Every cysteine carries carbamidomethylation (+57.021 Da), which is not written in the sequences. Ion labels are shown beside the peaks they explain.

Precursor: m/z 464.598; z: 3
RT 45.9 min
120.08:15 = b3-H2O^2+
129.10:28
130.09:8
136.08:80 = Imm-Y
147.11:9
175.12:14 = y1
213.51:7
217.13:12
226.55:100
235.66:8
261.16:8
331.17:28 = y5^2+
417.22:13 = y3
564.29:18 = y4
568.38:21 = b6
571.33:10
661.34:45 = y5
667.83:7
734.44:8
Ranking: {"AKGVVLYPFQNR": "90%"}
Modified residues: none
Chemical formula: C65H102N18O16
Monoisotopic mass: 1390.7721 Da
Bonds covered: 5 of 11
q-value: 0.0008
Neutral mass: 1390.772 Da

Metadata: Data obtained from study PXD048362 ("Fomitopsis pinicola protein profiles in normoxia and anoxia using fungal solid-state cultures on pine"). The sample was obtained from Fomitopsis pinicola. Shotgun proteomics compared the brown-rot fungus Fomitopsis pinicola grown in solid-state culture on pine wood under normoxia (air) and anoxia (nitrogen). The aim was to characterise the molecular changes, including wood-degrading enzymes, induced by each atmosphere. The digest was prepared with trypsin. Instrument = Orbitrap Exploris 480.